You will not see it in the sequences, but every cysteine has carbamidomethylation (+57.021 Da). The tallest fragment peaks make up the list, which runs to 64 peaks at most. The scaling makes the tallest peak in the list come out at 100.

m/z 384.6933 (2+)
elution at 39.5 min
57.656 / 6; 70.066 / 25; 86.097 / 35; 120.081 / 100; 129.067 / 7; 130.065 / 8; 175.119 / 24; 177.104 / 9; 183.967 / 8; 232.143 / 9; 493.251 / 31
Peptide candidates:
#1 AGFNFGR - 99%
Elemental formula: C35H49N11O9
Theoretical neutral mass: 767.3715 Da
Mass error: +0.7 ppm
Matched intensity: 65%
Cleavages seen: 4 of 6
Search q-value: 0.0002
Precursor neutral mass: 767.372 Da
Ions assigned:
120.08  F immonium
129.07  b2
175.12  y1
232.14  y2
493.25  y4

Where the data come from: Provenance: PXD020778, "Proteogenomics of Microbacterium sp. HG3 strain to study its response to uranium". The material is from Microbacterium sp. The sample: strain: HG3. Digested with trypsin. Source instrument: Q Exactive HF.